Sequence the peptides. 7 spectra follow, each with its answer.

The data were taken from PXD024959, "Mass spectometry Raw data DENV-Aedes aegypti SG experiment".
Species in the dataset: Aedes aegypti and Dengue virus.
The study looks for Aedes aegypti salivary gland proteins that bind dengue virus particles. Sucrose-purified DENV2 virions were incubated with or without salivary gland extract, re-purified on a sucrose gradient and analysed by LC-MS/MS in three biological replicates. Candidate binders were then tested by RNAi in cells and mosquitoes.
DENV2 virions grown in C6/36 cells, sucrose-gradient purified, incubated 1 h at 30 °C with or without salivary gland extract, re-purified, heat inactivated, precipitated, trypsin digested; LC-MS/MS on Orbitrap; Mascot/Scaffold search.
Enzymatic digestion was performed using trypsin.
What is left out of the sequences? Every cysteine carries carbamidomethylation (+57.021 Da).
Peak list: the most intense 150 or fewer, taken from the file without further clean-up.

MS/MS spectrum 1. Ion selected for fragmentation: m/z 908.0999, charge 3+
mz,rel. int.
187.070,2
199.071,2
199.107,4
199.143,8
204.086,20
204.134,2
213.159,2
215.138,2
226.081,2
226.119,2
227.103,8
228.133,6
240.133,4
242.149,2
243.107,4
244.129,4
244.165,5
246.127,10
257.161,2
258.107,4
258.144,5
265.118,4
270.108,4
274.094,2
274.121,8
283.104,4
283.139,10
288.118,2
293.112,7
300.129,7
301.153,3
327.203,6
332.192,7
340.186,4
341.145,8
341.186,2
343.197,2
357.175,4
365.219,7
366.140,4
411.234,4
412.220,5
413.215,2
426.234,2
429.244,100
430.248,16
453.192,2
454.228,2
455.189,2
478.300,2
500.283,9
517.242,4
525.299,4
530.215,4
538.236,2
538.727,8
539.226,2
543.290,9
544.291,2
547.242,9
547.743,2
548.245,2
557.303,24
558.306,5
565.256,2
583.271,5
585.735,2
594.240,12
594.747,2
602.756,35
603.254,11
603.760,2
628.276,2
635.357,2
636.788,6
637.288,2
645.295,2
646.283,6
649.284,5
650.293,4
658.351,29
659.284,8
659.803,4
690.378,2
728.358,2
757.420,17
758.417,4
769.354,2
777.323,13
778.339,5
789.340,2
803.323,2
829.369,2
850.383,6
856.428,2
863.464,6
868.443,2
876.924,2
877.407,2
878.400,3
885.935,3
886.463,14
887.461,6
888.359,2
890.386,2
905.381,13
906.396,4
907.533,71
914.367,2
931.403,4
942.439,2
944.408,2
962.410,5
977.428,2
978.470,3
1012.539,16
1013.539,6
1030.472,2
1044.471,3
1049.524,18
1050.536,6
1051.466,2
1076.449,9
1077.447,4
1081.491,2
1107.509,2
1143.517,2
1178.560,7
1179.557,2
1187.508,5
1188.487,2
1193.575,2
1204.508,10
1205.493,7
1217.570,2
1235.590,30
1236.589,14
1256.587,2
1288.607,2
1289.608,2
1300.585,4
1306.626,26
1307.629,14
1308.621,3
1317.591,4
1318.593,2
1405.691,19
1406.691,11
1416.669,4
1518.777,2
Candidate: CLKDEMQGNQIVAGEYEVTGAPGQK - near certain
Elemental formula: C114H184N32O41S2; Error: +1.5 ppm; Matched intensity: 63%; Backbone bonds with an ion: 20 of 24; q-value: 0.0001; Species: Aedes aegypti
Matched peaks: 187.070 internal GE | 213.159 internal IV | 226.119 internal GAP | 228.133 internal VAG | 242.149 internal QI | 243.107 internal NQ | 244.129 internal KD | 246.127 a_2 | 257.161 y_2-H2O | 258.107 internal AGE | 258.144 y_2-NH3 | 265.118 internal EY-CO | 274.121 b_2 | 283.139 internal PGQ | 293.112 internal EY | 300.129 internal QGN | 332.192 y_3 | 357.175 internal VAGE | 411.234 y_4-H2O | 412.220 y_4-NH3 | 413.215 internal GNQI | 429.244 y_4 | 430.248 y_4 iso1 | 453.192 b_7^2 | 500.283 y_5 | 517.242 b_4 | 530.215 b_9-NH3^2 | 538.727 b_9^2 | 539.226 b_9^2 iso1 | 557.303 y_6 | 558.306 y_6 iso1 | 594.240 b_10-NH3^2 | 594.747 b_10-NH3^2 iso1 | 602.756 b_10^2 | 603.254 b_10^2 iso1 | 603.760 b_10^2 iso2 | 628.276 b_5-H2O | 646.283 b_5 | 658.351 y_7 | 757.420 y_8 | 758.417 y_8 iso1 | 777.323 b_6 | 868.443 y_9-H2O | 886.463 y_9 | 887.461 y_9 iso1 | 888.359 b_7-NH3 | 905.381 b_7 | 962.410 b_8 | 1049.524 y_10 | 1050.536 y_10 iso1 | 1076.449 b_9 | 1077.447 b_9 iso1 | 1178.560 y_11 | 1179.557 y_11 iso1 | 1204.508 b_10 | 1217.570 y_12-H2O | 1235.590 y_12 | 1236.589 y_12 iso1 | 1306.626 y_13 | 1307.629 y_13 iso1 | 1308.621 y_13 iso2 | 1317.591 b_11 | 1318.593 b_11 iso1 | 1405.691 y_14 | 1406.691 y_14 iso1 | 1416.669 b_12 | 1518.777 y_15

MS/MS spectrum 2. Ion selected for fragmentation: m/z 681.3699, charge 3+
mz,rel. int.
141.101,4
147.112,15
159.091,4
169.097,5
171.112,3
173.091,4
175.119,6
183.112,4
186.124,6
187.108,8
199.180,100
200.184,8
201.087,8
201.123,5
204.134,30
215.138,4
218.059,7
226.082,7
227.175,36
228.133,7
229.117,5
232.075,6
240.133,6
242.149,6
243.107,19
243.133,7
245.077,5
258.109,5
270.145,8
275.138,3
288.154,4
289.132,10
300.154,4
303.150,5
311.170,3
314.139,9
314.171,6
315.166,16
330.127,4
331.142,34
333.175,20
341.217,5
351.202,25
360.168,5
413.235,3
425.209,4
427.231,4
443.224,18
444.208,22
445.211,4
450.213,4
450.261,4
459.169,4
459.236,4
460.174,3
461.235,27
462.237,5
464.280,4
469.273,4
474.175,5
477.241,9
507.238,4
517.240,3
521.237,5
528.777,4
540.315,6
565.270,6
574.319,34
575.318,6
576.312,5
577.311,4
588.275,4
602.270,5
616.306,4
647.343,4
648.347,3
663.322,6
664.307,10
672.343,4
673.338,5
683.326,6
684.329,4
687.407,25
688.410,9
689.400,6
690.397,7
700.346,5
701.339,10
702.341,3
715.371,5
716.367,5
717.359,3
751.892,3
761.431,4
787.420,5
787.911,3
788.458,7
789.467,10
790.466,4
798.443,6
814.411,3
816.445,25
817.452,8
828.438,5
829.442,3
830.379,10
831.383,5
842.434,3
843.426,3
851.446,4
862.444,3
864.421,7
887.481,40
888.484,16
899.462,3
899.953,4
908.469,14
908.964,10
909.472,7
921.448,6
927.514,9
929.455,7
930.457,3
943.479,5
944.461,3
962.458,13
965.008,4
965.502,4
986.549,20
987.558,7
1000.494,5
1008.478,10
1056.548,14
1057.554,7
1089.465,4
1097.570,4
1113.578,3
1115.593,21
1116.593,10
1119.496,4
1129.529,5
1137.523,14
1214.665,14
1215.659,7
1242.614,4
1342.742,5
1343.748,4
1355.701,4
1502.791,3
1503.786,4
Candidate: IINQACKVEVAELIQEGK - near certain
Elemental formula: C88H152N24O29S; Error: +0.0 ppm; Matched intensity: 65%; Backbone bonds with an ion: 17 of 17; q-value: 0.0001
Matched peaks: 147.112 y_1 | 171.112 internal VA | 173.091 internal AE-CO | 186.124 y_2-H2O | 187.108 y_2-NH3 | 199.180 a_2 | 200.184 a_2 iso1 | 201.087 internal AE | 201.123 internal VE-CO | 204.134 y_2 | 215.138 internal EL-CO | 227.175 b_2 | 228.133 internal IN | 229.117 internal VE | 232.075 internal AC | 242.149 internal IQ | 243.107 internal NQ | 243.133 internal EL | 258.109 internal QE | 289.132 internal CK | 300.154 internal EVA | 314.171 internal AEL | 315.166 y_3-H2O | 333.175 y_3 | 341.217 b_3 | 360.168 internal ACK | 427.231 internal INQA | 443.224 y_4-H2O | 444.208 y_4-NH3 | 445.211 y_4-NH3 iso1 | 459.236 internal ACKV | 461.235 y_4 | 462.237 y_4 iso1 | 469.273 b_4 | 474.175 internal NQAC | 517.240 internal CKVE | 528.777 b_9^2 | 540.315 b_5 | 574.319 y_5 | 575.318 y_5 iso1 | 687.407 y_6 | 688.410 y_6 iso1 | 700.346 b_6 | 751.892 y_13^2 | 787.420 y_14^2 | 798.443 y_7-H2O | 816.445 y_7 | 817.452 y_7 iso1 | 828.438 b_7 | 829.442 b_7 iso1 | 842.434 y_15-H2O^2 | 851.446 y_15^2 | 887.481 y_8 | 888.484 y_8 iso1 | 899.462 y_16-H2O^2 | 899.953 y_16-NH3^2 | 908.469 y_16^2 | 908.964 y_16^2 iso1 | 909.472 y_16^2 iso2 | 927.514 b_8 | 965.008 y_17^2 | 965.502 y_17^2 iso1 | 986.549 y_9 | 987.558 y_9 iso1 | 1056.548 b_9 | 1057.554 b_9 iso1 | 1097.570 y_10-H2O | 1115.593 y_10 | 1116.593 y_10 iso1 | 1214.665 y_11 | 1215.659 y_11 iso1 | 1342.742 y_12 | 1343.748 y_12 iso1 | 1355.701 b_12 | 1502.791 y_13 | 1503.786 y_13 iso1

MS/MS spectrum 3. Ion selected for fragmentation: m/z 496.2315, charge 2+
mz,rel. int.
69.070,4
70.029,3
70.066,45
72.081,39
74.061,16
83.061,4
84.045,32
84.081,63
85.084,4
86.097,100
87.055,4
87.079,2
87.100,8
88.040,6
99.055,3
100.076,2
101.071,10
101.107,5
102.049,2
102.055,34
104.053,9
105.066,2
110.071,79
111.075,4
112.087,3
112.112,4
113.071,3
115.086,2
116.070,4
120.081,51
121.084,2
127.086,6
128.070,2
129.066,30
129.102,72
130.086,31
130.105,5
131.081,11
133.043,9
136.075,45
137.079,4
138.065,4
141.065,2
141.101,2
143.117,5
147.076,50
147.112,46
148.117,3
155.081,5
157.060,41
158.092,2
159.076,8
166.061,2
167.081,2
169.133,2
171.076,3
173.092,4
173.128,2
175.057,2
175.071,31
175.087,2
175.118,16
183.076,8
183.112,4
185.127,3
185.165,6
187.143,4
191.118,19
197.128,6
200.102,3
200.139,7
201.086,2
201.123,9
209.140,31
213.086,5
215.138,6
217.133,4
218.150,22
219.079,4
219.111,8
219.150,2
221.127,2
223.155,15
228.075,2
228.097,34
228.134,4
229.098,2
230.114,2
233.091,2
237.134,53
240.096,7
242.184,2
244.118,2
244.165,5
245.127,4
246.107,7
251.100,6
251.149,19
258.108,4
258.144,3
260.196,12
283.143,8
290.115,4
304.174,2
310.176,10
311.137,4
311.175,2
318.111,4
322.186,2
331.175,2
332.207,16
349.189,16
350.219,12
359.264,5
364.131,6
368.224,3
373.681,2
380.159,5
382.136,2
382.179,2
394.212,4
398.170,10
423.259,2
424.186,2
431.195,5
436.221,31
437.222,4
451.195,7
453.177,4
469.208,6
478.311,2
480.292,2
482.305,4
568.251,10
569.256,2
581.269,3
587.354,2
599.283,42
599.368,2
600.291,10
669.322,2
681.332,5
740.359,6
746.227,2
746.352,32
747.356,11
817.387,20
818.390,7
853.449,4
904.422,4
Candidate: SSAFYSMAK - near certain
Elemental formula: C44H66N10O14S; Error: +0.4 ppm; Matched intensity: 45%; Backbone bonds with an ion: 8 of 8; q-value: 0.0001; Species: Aedes aegypti
Matched peaks: 84.081 imm(K-NH3) | 85.084 imm(K-NH3) iso1 | 101.107 imm(K) | 104.053 imm(M) | 120.081 imm(F) | 121.084 imm(F) iso1 | 129.102 y_1-H2O | 130.086 y_1-NH3 | 130.105 y_1-H2O iso1 | 136.075 imm(Y) | 137.079 imm(Y) iso1 | 147.076 a_2 | 147.112 y_1 | 148.117 y_1 iso1 | 157.060 b_2-H2O | 175.071 b_2 | 200.139 y_2-H2O | 201.123 y_2-NH3 | 218.150 y_2 | 228.097 b_3-H2O | 229.098 b_3-H2O iso1 | 246.107 b_3 | 290.115 internal SMA | 349.189 y_3 | 373.681 y_6^2 | 380.159 internal FYS-H2O | 398.170 internal FYS | 436.221 y_4 | 437.222 y_4 iso1 | 453.177 internal YSMA | 469.208 internal SAFY | 581.269 y_5-H2O | 599.283 y_5 | 600.291 y_5 iso1 | 746.352 y_6 | 747.356 y_6 iso1 | 817.387 y_7 | 818.390 y_7 iso1 | 904.422 y_8

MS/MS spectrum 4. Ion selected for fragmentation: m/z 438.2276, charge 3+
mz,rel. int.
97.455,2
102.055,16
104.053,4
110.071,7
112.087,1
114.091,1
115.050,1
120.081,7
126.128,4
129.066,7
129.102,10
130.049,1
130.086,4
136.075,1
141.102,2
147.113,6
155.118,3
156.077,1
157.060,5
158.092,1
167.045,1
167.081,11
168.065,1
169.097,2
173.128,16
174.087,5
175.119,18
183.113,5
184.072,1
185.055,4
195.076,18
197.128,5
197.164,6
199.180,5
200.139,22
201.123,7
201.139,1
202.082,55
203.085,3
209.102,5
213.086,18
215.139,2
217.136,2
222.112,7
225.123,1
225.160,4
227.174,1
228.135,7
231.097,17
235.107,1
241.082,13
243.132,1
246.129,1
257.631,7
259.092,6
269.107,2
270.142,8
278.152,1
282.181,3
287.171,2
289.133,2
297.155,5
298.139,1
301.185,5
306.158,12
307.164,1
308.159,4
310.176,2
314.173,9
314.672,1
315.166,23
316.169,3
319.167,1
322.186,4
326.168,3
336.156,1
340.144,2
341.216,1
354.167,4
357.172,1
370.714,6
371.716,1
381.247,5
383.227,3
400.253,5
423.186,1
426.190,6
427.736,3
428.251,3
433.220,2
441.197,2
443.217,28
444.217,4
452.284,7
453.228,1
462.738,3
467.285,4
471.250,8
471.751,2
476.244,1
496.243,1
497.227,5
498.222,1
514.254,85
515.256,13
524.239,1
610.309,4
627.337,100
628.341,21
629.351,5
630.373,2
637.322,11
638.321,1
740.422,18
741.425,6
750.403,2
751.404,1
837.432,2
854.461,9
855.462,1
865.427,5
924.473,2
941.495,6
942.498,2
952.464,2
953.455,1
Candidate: EELSNILAHMR - near certain
Elemental formula: C55H93N17O18S; Error: +0.3 ppm; Matched intensity: 74%; Backbone bonds with an ion: 9 of 10; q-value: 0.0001
Matched peaks: 102.055 a_1 | 104.053 imm(M) | 110.071 imm(H) | 112.087 imm(R-NH3) | 158.092 y_1-NH3 | 173.128 internal LS-CO | 174.087 internal SN-CO | 175.119 y_1 | 183.113 internal LS-H2O | 184.072 internal SN-H2O | 199.180 internal IL-CO | 200.139 internal NI-CO | 201.123 internal LS | 202.082 internal SN | 203.085 internal SN iso1 | 209.102 internal AH | 215.139 internal EL-CO | 222.112 y_3^2 | 225.123 internal EL-H2O | 227.174 internal IL | 228.135 internal NI | 231.097 a_2 | 241.082 b_2-H2O | 243.132 internal EL | 257.631 y_4^2 | 259.092 b_2 | 269.107 internal HM | 289.133 y_2-NH3 | 297.155 internal LSN-H2O | 306.158 y_2 | 307.164 y_2 iso1 | 314.173 y_5^2 | 314.672 y_5^2 iso1 | 315.166 internal LSN | 316.169 internal LSN iso1 | 322.186 internal LAH | 340.144 internal AHM | 341.216 internal NIL | 354.167 b_3-H2O | 370.714 y_6^2 | 426.190 y_3-NH3 | 427.736 y_7^2 | 428.251 internal LSNI | 441.197 b_4-H2O | 443.217 y_3 | 444.217 y_3 iso1 | 453.228 internal LAHM | 462.738 y_8-NH3^2 | 471.250 y_8^2 | 471.751 y_8^2 iso1 | 496.243 y_4-H2O | 497.227 y_4-NH3 | 514.254 y_4 | 515.256 y_4 iso1 | 610.309 y_5-NH3 | 627.337 y_5 | 628.341 y_5 iso1 | 740.422 y_6 | 741.425 y_6 iso1 | 837.432 y_7-NH3 | 854.461 y_7 | 855.462 y_7 iso1 | 924.473 y_8-NH3 | 941.495 y_8 | 942.498 y_8 iso1

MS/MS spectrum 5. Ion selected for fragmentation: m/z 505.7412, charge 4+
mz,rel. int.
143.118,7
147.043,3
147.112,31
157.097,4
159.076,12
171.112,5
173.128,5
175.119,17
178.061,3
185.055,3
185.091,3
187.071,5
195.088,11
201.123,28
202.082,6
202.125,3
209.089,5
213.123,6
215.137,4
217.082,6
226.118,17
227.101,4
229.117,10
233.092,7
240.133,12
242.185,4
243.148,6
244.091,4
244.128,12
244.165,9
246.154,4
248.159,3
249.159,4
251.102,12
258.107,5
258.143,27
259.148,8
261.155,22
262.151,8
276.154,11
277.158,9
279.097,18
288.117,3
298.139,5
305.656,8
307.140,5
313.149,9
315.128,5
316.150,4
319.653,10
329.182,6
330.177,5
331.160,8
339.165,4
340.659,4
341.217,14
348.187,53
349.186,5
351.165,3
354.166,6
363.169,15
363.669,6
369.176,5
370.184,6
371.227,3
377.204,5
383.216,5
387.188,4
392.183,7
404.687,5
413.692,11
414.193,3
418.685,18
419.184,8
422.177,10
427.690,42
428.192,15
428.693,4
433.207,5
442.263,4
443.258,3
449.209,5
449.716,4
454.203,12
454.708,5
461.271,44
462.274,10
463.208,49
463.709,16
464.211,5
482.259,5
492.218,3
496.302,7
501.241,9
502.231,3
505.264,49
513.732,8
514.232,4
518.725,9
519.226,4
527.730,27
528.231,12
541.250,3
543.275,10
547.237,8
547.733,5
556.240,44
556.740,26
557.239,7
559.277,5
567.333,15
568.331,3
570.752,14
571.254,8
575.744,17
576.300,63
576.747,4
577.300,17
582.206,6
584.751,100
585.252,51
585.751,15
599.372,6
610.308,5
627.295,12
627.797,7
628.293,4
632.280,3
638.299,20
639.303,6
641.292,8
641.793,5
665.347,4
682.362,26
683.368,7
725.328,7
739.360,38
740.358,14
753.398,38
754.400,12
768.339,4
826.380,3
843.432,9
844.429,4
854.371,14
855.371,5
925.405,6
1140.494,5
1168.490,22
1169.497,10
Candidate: GTRGEHSEAEGGIYDISNK - near certain
Elemental formula: C83H130N26O33; Error: +3.1 ppm; Matched intensity: 68%; Backbone bonds with an ion: 15 of 18; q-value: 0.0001
Matched peaks: 143.118 internal GI-CO | 147.112 y_1 | 159.076 b_2 | 171.112 internal GI | 173.128 internal IS-CO | 187.071 internal GE | 201.123 internal IS | 202.082 internal SN | 202.125 internal IS iso1 | 217.082 internal SE | 229.117 internal DI | 244.091 internal EGG | 244.128 y_2-NH3 | 251.102 internal YD-CO | 258.107 internal AEG | 261.155 y_2 | 279.097 internal YD | 288.117 internal SEA | 298.139 internal DIS-H2O | 315.128 internal AEGG | 316.150 internal DIS | 319.653 b_6^2 | 330.177 y_3-H2O | 331.160 y_3-NH3 | 348.187 y_3 | 354.166 b_7-H2O^2 | 363.169 b_7^2 | 363.669 b_7^2 iso1 | 370.184 y_6^2 | 392.183 internal IYD | 418.685 b_8-H2O^2 | 419.184 b_8-H2O^2 iso1 | 427.690 b_8^2 | 428.192 b_8^2 iso1 | 428.693 b_8^2 iso2 | 443.258 y_4-H2O | 454.203 b_9-H2O^2 | 454.708 b_9-H2O^2 iso1 | 461.271 y_4 | 462.274 y_4 iso1 | 463.208 b_9^2 | 463.709 b_9^2 iso1 | 464.211 b_9^2 iso2 | 501.241 b_5 | 505.264 internal IYDI | 518.725 b_10-H2O^2 | 519.226 b_10-H2O^2 iso1 | 527.730 b_10^2 | 528.231 b_10^2 iso1 | 547.237 b_11-H2O^2 | 556.240 b_11^2 | 556.740 b_11^2 iso1 | 557.239 b_11^2 iso2 | 575.744 b_12-H2O^2 | 576.300 y_5 | 577.300 y_5 iso1 | 584.751 b_12^2 | 585.252 b_12^2 iso1 | 585.751 b_12^2 iso2 | 610.308 a_6 | 638.299 b_6 | 639.303 b_6 iso1 | 641.292 b_13^2 | 641.793 b_13^2 iso1 | 725.328 b_7 | 739.360 y_6 | 740.358 y_6 iso1 | 826.380 a_8 | 854.371 b_8 | 855.371 b_8 iso1 | 925.405 b_9 | 1140.494 a_12 | 1168.490 b_12 | 1169.497 b_12 iso1

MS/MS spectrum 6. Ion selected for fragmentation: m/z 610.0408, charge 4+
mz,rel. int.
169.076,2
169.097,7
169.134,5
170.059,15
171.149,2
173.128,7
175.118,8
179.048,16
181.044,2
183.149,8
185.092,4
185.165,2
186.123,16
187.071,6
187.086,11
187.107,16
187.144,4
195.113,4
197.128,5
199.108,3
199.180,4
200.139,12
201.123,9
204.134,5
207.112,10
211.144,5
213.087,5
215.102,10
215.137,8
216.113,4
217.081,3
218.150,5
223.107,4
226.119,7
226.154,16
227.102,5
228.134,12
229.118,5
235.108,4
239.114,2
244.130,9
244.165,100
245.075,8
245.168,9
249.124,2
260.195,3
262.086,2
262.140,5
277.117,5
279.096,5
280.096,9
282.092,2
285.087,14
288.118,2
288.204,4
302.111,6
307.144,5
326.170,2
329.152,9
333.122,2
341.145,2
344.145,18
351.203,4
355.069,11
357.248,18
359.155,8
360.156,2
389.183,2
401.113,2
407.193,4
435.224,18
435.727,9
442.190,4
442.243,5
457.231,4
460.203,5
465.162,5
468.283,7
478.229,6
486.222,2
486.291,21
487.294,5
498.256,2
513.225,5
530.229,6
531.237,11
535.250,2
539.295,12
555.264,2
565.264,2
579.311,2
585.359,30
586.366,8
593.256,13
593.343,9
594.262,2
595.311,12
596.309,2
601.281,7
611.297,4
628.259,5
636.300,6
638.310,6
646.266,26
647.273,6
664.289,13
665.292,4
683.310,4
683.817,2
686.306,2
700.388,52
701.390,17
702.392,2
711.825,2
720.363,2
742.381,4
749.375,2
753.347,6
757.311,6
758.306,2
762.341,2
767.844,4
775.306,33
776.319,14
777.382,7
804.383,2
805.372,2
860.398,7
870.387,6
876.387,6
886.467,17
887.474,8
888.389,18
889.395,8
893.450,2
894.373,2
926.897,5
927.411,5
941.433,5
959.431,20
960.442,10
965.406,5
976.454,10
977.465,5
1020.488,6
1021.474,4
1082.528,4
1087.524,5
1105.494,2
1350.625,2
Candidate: KDDTADEIAKYDGEWDVELPK - near certain
Elemental formula: C107H161N25O40; Error: +0.3 ppm; Matched intensity: 59%; Backbone bonds with an ion: 17 of 20; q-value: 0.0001
Matched peaks: 183.149 internal LP-CO | 187.071 internal AD | 187.107 internal DV-CO | 200.139 internal AK | 201.123 internal VE-CO | 211.144 internal LP | 215.102 internal DV | 217.081 internal DT | 226.119 b_2-H2O | 226.154 y_2-H2O | 227.102 b_2-NH3 | 229.118 internal VE | 244.130 b_2 | 244.165 y_2 | 245.075 internal DE | 245.168 y_2 iso1 | 279.096 internal YD | 288.118 internal DTA | 302.111 internal WD | 341.145 b_3-H2O | 344.145 internal DVE | 357.248 y_3 | 359.155 b_3 | 360.156 b_3 iso1 | 407.193 internal KYD | 435.224 y_7-NH3^2 | 435.727 y_7-NH3^2 iso1 | 442.190 b_4-H2O | 457.231 internal DVEL | 460.203 b_4 | 465.162 internal YDGE | 468.283 y_4-H2O | 478.229 internal AKYD | 486.291 y_4 | 487.294 y_4 iso1 | 513.225 b_5-H2O | 531.237 b_5 | 585.359 y_5 | 586.366 y_5 iso1 | 628.259 b_6-H2O | 636.300 y_16^3 | 646.266 b_6 | 647.273 b_6 iso1 | 683.310 b_12^2 | 683.817 b_12^2 iso1 | 700.388 y_6 | 701.390 y_6 iso1 | 702.392 y_6 iso2 | 711.825 b_13^2 | 775.306 b_7 | 860.398 a_8 | 870.387 b_8-H2O | 886.467 y_7 | 887.474 y_7 iso1 | 888.389 b_8 | 889.395 b_8 iso1 | 926.897 b_16^2 | 959.431 b_9 | 960.442 b_9 iso1 | 1087.524 b_10 | 1350.625 y_11

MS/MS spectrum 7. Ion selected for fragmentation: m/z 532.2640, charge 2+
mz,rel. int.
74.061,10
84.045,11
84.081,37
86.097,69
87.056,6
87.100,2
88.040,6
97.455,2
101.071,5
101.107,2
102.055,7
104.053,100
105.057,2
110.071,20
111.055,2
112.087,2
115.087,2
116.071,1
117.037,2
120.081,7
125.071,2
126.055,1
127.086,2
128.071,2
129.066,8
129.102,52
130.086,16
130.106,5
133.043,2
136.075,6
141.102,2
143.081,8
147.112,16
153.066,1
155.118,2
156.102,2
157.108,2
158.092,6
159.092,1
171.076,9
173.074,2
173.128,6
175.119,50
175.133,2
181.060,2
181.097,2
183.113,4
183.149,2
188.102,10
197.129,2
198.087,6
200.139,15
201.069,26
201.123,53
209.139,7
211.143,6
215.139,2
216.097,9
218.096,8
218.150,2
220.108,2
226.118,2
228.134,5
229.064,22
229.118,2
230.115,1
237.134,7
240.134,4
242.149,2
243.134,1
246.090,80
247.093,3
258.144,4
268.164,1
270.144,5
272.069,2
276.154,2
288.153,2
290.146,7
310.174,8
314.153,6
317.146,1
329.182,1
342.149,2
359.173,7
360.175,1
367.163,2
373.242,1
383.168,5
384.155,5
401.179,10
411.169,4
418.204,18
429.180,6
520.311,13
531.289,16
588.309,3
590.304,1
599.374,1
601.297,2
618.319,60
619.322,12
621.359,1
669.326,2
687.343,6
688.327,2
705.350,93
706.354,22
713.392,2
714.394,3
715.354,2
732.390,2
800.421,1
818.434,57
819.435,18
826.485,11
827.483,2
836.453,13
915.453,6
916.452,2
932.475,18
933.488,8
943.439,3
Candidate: MNLSSIQDR - near certain
Elemental formula: C42H74N14O16S; Error: +0.6 ppm; Matched intensity: 64%; Backbone bonds with an ion: 7 of 8; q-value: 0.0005; Species: Aedes aegypti
Matched peaks: 84.045 imm(Q-NH3) | 86.097 imm(L/I) | 87.056 imm(N) | 87.100 imm(L/I) iso1 | 88.040 imm(D) | 101.071 imm(Q) | 104.053 imm(M) | 105.057 imm(M) iso1 | 112.087 imm(R-NH3) | 157.108 y_1-H2O | 158.092 y_1-NH3 | 173.128 internal LS-CO | 175.119 y_1 | 183.113 internal LS-H2O | 200.139 internal NL-CO | 201.123 internal LS | 218.096 a_2 | 228.134 internal NL | 229.064 b_2-NH3 | 242.149 internal IQ | 246.090 b_2 | 247.093 b_2 iso1 | 270.144 internal LSS-H2O | 288.153 internal LSS | 290.146 y_2 | 329.182 internal SIQ | 342.149 b_3-NH3 | 359.173 b_3 | 360.175 b_3 iso1 | 401.179 y_3-NH3 | 418.204 y_3 | 429.180 b_4-NH3 | 601.297 y_5-NH3 | 618.319 y_5 | 619.322 y_5 iso1 | 687.343 y_6-H2O | 688.327 y_6-NH3 | 705.350 y_6 | 706.354 y_6 iso1 | 800.421 y_7-H2O | 818.434 y_7 | 819.435 y_7 iso1 | 915.453 y_8-NH3 | 916.452 y_8-NH3 iso1 | 932.475 y_8